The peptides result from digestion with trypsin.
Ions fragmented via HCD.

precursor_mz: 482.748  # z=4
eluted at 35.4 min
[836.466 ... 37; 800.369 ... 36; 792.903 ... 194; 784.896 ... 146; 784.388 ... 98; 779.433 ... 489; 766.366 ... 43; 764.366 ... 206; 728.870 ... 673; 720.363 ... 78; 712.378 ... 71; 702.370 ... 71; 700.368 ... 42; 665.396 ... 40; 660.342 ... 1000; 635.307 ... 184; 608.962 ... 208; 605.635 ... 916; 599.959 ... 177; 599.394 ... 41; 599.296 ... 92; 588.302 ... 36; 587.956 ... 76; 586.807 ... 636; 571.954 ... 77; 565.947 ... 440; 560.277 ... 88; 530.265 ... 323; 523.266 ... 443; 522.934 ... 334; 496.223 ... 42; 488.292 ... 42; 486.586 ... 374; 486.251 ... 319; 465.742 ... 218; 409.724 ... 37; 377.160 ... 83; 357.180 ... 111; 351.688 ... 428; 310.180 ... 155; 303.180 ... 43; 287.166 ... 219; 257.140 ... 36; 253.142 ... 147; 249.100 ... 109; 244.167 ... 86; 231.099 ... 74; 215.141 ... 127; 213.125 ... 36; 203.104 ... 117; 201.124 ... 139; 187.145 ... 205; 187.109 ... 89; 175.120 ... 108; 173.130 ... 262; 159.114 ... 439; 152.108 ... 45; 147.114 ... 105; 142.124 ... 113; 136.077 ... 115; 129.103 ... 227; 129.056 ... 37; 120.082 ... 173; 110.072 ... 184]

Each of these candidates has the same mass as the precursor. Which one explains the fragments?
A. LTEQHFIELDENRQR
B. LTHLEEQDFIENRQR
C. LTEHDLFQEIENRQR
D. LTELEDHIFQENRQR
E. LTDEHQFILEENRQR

A, i.e. LTEQHFIELDENRQR. b and y ions matched to peaks: 15 for A, 8 for B, 9 for C, 9 for D and 8 for E.

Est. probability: 99%
Annotation:
| m/z | ion |
|---|---|
| 110.072 | immonium H |
| 120.082 | immonium F |
| 175.120 | y1 |
| 187.145 | a2 |
| 203.104 | internal TE-CO |
| 215.141 | b2 |
| 231.099 | internal TE |
| 287.166 | y4++ |
| 303.180 | y2 |
| 351.688 | y5++ |
| 465.742 | y7++ |
| 486.251 | y11+++ |
| 486.586 | y11+++ M+1 |
| 530.265 | y8++ |
| 571.954 | y13+++ |
| 586.807 | y9++ |
| 605.635 | y14+++ |
| 660.342 | y10++ |
| 702.370 | y5 |
| 720.363 | y11-NH3++ |
| 728.870 | y11++ |
| 784.388 | y12-NH3++ |
| 784.896 | y12-NH3++ M+1 |
| 792.903 | y12++ |
| 800.369 | y6-NH3 |